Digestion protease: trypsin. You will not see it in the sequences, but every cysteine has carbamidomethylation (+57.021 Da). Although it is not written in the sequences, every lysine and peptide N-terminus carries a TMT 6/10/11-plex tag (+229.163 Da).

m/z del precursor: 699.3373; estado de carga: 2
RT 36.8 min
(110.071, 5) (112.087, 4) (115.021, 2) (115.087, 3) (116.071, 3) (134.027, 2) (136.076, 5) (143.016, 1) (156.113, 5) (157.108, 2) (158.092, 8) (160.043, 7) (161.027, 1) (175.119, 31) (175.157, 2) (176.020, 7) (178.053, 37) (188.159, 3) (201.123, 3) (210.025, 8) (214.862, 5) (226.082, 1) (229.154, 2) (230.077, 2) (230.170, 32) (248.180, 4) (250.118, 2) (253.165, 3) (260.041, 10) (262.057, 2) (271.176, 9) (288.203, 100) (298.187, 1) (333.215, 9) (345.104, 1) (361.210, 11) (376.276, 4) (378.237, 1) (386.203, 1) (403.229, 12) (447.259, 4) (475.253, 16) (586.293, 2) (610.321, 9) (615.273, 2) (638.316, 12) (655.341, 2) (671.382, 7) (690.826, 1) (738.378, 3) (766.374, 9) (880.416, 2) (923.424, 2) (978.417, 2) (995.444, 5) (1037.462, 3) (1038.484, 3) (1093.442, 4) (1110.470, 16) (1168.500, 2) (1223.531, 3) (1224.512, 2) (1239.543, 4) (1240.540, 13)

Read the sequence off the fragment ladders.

A neutral mass of 1396.660 Da follows from the precursor at m/z 699.3373 with charge 2+.

From a start of water plus a proton (19.018), the y ions read from the C-terminal end:
y1 175.119: +156.101 = R
y2 288.203: +113.084 = L/I
y3 403.229: +115.026 = D
y 923.424: +520.195 = a gap, left open
y 1037.462: +114.038 = N
The gap from the last y ion to the whole peptide (MH+) is 360.21, which corresponds to M with the terminal +229.16

Start at 1.007 (a proton) and follow the b series from the N-terminus:
b1 361.210: +360.203 = M with the terminal +229.16
b2 475.253: +114.043 = N
b3 638.316: +163.063 = Y
b4 766.374: +128.058 = Q
b5 880.416: +114.042 = N
b6 995.444: +115.028 = D
b7 1110.470: +115.026 = D
Last b ion to MH+ minus water: 269.19 = possibly L/I + R

Spectrum assigned to MNYQNDDLR (calc. 1396.661 Da). Caveat: nothing in these steps tells L from I.

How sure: firm
Peak assignments: y1 (175.119) | y2 (288.203) | y3 (403.229) | y7 (923.424) | y8 (1037.462) | b1 (361.210) | b2 (475.253) | b3 (638.316) | b4 (766.374) | b5 (880.416) | b6 (995.444) | b7 (1110.470) | y1-18 (157.108) | y1-17 (158.092) | y2-17 (271.176) | y3-17 (386.203) | y5-17 (615.273) | b6-17 (978.417) | b7-17 (1093.442) | a1 (333.215) | a2 (447.259) | a3 (610.321) | a4 (738.378) | precursor-17^2 (690.826) | int(ND) (230.077) | int(NDD) (345.104) | imm(R-17) (112.087) | imm(Y) (136.076) | tag ion (230.170)